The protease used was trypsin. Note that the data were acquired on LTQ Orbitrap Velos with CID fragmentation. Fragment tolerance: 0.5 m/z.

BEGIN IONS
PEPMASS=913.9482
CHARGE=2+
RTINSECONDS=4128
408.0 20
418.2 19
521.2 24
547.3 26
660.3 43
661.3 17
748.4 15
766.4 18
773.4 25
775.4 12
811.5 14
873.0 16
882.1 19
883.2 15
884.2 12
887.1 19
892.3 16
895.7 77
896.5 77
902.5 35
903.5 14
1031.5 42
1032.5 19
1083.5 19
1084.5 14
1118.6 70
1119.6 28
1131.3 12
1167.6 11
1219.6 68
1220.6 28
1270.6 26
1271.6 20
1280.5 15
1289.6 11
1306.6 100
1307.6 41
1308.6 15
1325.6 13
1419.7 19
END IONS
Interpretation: YDELSTSEEILETGIK 0.99
PTMs: none | Theoretical neutral mass: 1825.8833 Da | Share of listed intensity explained: 62% | Cleavages seen: 11 of 15 | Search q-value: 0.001 | Residues the ladder does not order: Y1-D2, T13-K16
Annotation: {"b3": 408.0, "y4": 418.2, "b4": 521.2, "y5": 547.3, "y6": 660.3, "y6 isotope": 661.3, "y7": 773.4, "y14++": 775.4, "y8": 902.5, "y8 isotope": 903.5, "y9": 1031.5, "y9 isotope": 1032.5, "y10": 1118.6, "y10 isotope": 1119.6, "b10": 1167.6, "y11": 1219.6, "y11 isotope": 1220.6, "b11": 1280.5, "y12-NH3": 1289.6, "y12": 1306.6, "y12 isotope": 1307.6, "y13": 1419.7}